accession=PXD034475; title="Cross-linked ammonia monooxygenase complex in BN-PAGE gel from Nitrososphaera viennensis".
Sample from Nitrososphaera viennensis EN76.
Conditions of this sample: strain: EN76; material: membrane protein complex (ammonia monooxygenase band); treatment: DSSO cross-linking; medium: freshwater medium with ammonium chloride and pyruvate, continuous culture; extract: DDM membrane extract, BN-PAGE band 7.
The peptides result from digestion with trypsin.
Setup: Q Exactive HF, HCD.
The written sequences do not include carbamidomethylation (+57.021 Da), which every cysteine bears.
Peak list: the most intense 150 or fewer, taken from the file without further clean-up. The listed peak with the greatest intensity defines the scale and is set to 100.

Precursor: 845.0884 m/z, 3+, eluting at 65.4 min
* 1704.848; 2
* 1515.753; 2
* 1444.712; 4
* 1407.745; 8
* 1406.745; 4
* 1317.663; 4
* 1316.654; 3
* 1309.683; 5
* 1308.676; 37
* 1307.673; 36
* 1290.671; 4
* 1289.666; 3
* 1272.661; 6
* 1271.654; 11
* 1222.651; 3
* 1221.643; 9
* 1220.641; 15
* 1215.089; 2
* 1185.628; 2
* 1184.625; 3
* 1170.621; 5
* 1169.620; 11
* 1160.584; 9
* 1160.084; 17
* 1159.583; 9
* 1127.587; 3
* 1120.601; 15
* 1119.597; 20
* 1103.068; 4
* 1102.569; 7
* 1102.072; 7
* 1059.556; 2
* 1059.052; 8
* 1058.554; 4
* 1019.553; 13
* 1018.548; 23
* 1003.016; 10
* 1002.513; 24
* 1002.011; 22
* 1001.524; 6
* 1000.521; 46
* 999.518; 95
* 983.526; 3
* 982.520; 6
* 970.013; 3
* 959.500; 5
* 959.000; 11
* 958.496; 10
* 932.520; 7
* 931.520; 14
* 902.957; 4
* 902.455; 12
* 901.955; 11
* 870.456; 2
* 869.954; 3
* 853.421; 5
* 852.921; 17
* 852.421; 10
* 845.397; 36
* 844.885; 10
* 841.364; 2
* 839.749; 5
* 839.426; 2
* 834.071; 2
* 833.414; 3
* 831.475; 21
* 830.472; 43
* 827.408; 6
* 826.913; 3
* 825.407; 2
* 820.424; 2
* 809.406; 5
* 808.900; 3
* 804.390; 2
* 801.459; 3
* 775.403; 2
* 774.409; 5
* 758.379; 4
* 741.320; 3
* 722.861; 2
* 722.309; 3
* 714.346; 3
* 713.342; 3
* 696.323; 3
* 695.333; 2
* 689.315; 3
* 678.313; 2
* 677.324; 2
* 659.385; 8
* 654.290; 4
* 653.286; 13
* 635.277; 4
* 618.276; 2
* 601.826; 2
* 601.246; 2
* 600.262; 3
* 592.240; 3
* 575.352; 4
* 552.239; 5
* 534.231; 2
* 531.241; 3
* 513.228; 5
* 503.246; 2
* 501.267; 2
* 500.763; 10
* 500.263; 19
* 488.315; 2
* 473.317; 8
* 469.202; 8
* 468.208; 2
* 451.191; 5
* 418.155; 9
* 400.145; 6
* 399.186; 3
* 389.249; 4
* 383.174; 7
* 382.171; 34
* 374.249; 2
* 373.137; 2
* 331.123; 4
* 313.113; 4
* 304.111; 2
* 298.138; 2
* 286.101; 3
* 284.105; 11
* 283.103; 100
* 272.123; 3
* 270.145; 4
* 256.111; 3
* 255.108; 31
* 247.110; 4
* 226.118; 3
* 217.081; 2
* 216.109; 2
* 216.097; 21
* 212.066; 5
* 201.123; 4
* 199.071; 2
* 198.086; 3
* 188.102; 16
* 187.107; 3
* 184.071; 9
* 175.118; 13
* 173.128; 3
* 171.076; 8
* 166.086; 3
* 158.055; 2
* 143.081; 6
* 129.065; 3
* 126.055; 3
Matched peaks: 175.118 -> y(1); 188.102 -> a(2); 198.086 -> b(2)-18; 199.071 -> b(2)-17; 216.097 -> b(2); 286.101 -> internal TDS-18; 304.111 -> internal TDS; 313.113 -> b(3)-18; 331.123 -> b(3); 374.249 -> y(3); 400.145 -> b(4)-18; 418.155 -> b(4); 473.317 -> y(4); 500.263 -> y(9)(2+); 500.763 -> y(9)(2+) M+1; 501.267 -> y(9)(2+) M+2; 503.246 -> a(5); 513.228 -> b(5)-18; 531.241 -> b(5); 600.262 -> b(6)-18; 601.246 -> b(6)-17; 618.276 -> b(6); 659.385 -> y(6); 713.342 -> b(7)-18; 714.346 -> b(7)-18 M+1; 722.861 -> y(13)(2+); 758.379 -> y(14)(2+); 774.409 -> y(7); 808.900 -> y(15)(2+); 809.406 -> y(15)(2+) M+1; 820.424 -> y(16)-64(2+); 852.421 -> y(16)(2+); 852.921 -> y(16)(2+) M+1; 853.421 -> y(16)(2+) M+2; 869.954 -> y(17)-64(2+); 870.456 -> y(17)-64(2+) M+1; 901.955 -> y(17)(2+); 902.455 -> y(17)(2+) M+1; 902.957 -> y(17)(2+) M+2; 958.496 -> y(18)(2+); 959.000 -> y(18)(2+) M+1; 959.500 -> y(18)(2+) M+2; 970.013 -> y(19)-64(2+); 999.518 -> y(9); 1000.521 -> y(9) M+1; 1001.524 -> y(9) M+2; 1002.011 -> y(19)(2+); 1002.513 -> y(19)(2+) M+1; 1003.016 -> y(19)(2+) M+2; 1058.554 -> y(20)(2+); 1059.052 -> y(20)(2+) M+1; 1059.556 -> y(20)(2+) M+2; 1102.072 -> y(21)(2+); 1102.569 -> y(21)(2+) M+1; 1103.068 -> y(21)(2+) M+2; 1127.587 -> y(22)-64(2+); 1159.583 -> y(22)(2+); 1160.084 -> y(22)(2+) M+1; 1160.584 -> y(22)(2+) M+2; 1169.620 -> y(11); 1170.621 -> y(11) M+1; 1316.654 -> y(12); 1317.663 -> y(12) M+1; 1444.712 -> y(13); 1515.753 -> y(14)
Assignment: NTDSLSLVSTAQM(ox)GIPQDADVAKR 0.99
Chemical formula: C104H177N31O40S
Intensity explained: 44%
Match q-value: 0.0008
Protein's organism: Nitrososphaera viennensis
Order taken from the database: N1-T2, G14-I15, P16-Q17, A19-D20, A22-K23